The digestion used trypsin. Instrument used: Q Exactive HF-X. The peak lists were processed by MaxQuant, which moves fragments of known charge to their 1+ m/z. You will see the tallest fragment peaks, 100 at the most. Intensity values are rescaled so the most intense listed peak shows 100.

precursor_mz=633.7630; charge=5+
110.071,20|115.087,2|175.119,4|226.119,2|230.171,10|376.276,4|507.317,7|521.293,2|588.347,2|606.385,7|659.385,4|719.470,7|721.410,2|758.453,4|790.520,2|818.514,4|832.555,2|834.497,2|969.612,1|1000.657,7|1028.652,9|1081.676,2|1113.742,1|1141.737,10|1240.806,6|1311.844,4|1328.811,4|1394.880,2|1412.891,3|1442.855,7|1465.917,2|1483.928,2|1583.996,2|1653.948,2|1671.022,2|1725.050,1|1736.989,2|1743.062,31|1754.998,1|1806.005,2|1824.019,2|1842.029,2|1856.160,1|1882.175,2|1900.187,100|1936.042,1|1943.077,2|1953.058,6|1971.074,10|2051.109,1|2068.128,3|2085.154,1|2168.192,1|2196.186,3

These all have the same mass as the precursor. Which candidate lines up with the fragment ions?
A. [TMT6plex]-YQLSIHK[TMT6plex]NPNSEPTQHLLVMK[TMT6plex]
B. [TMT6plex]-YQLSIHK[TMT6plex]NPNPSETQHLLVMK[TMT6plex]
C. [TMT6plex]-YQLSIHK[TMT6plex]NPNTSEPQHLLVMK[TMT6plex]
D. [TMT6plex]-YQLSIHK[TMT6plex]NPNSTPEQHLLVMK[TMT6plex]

The answer is C. In terms of matched b and y ions, the counts are 14 for A, 14 for B, 17 for C and 15 for D.

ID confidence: very strong, 99%
Ions assigned: H immonium = 110.07 | cleaved tag = 230.17 | y1 = 376.28 | y2 = 507.32 | b2 = 521.29 | y3 = 606.39 | y4 = 719.47 | b4 = 721.41 | y5 = 832.56 | b5 = 834.50 | y6 = 969.61 | b7 = 1328.81 | b8 = 1442.86 | b10 = 1653.95 | b11-H2O = 1736.99 | b11 = 1755.00 | b12-H2O = 1824.02 | b12 = 1842.03 | a13 = 1943.08 | b13-H2O = 1953.06 | b13 = 1971.07 | b14-NH3 = 2051.11 | b14 = 2068.13 | a15 = 2168.19 | b15 = 2196.19